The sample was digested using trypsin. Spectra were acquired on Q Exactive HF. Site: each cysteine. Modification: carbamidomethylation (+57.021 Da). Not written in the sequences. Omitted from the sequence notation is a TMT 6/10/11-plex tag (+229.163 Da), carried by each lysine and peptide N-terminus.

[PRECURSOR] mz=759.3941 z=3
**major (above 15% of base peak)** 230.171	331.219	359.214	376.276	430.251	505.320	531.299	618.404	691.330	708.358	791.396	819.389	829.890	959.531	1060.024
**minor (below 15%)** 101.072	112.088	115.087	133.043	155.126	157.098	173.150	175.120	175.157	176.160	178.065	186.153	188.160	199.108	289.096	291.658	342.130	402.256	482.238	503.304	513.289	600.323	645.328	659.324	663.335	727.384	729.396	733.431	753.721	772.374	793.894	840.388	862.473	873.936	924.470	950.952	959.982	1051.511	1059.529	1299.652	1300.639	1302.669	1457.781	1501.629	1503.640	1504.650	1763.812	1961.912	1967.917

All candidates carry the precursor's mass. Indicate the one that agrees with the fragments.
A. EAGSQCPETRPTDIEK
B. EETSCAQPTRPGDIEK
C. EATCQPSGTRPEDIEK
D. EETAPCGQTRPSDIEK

Best fit: C
Counting the matched b and y ions gives 9 for A, 8 for B, 17 for C and 8 for D.

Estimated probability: 0.99
Fragment assignments:
imm(Q) 101.072
imm(R-NH3) 112.088
imm(C(cam)) 133.043
whole tag 230.171
internal-CQ 289.096
a1 331.219
internal-PED 342.130
b1 359.214
y1 376.276
a2 402.256
b2 430.251
a3 503.304
y2 505.320
b3-H2O 513.289
b3 531.299
y8-NH3^2 600.323
y3 618.404
b10^2 659.324
a4 663.335
b4 691.330
y11^2 729.396
y4 733.431
p-NH3^3 753.721
b12^2 772.374
a5 791.396
b5 819.389
b13^2 829.890
y5 862.473
b15^2 950.952
y6 959.531
y11 1457.781